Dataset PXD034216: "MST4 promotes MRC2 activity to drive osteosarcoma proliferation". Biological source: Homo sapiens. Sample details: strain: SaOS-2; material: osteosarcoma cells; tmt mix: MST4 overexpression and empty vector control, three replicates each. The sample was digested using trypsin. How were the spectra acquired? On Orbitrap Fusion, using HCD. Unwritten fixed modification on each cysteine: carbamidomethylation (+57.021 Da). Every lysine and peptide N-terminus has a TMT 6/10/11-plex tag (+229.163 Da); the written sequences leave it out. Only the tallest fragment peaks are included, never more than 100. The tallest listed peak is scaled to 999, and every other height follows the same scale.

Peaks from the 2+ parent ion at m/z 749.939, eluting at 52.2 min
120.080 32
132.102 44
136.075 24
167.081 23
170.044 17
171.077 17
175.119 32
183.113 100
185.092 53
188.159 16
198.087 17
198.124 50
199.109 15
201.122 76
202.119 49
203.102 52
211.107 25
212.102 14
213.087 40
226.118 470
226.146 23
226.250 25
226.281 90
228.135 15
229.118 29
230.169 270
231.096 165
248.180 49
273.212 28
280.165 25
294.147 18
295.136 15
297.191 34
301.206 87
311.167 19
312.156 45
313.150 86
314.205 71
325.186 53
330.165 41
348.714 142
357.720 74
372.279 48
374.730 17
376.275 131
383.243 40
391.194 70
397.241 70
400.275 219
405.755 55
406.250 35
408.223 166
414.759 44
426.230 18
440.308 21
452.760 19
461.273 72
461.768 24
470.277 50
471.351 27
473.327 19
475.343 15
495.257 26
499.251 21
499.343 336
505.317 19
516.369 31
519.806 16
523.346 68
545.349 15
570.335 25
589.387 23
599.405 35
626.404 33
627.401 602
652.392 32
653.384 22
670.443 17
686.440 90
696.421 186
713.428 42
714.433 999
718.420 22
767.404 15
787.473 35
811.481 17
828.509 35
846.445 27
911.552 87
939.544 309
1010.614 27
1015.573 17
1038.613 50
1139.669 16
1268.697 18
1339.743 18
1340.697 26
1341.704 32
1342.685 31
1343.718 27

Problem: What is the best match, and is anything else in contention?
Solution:
#1 AVVQSPQVTEVL, very high, 99%

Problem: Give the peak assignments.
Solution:
132.102 y1
167.081 int. SP-H2O
183.113 int. VT-H2O
185.092 int. SP
198.124 int. PQ-CO
201.122 int. VT
203.102 int. TE-CO
211.107 int. EV-H2O
213.087 int. TE-H2O
226.118 int. PQ
228.135 int. VQ
229.118 int. EV
230.169 whole tag
231.096 int. TE
273.212 a1
301.206 b1
312.156 int. VTE-H2O
313.150 int. QSP
325.186 int. PQV
330.165 int. VTE
372.279 a2
400.275 b2
426.230 int. PQVT
471.351 a3
499.343 b3
599.405 a4
627.401 b4
686.440 a5
696.421 b5-H2O
714.433 b5
811.481 b6
911.552 a7
939.544 b7
1010.614 a8
1038.613 b8
1139.669 b9
1268.697 b10

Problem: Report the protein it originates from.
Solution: MAP7 domain-containing protein 1 (MAP7D1, Q3KQU3), residues 830 to 841.

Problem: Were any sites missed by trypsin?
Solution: There are none.